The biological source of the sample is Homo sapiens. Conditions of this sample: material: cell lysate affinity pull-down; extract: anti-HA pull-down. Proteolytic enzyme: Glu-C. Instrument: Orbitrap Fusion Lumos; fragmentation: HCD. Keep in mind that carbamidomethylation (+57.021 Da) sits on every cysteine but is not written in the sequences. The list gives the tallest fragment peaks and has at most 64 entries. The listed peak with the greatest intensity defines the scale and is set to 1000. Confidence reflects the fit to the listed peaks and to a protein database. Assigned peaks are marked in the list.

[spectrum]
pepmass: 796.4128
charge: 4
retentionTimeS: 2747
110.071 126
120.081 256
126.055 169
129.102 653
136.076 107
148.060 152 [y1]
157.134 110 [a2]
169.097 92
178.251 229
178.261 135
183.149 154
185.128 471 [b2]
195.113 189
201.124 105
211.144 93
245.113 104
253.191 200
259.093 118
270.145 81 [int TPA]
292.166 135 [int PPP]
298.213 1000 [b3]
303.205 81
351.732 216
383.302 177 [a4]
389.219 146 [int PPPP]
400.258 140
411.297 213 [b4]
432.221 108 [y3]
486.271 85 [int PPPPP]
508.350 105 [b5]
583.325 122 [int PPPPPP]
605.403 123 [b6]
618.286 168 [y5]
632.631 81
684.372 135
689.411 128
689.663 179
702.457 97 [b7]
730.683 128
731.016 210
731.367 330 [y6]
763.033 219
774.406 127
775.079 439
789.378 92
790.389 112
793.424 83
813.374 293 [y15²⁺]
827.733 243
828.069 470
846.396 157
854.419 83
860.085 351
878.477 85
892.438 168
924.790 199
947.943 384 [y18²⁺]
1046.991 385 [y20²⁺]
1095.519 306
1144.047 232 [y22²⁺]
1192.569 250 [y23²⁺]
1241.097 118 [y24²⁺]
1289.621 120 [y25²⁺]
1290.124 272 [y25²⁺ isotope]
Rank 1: LALLPPPPPPPPTPATPTSSASNLDLGEQRE and a sodium ion in place of a proton (+21.982 Da), position not fixed by the fragments
Estimated probability: 0.90
Not ruled out: n/a
Neutral mass: 3181.622 Da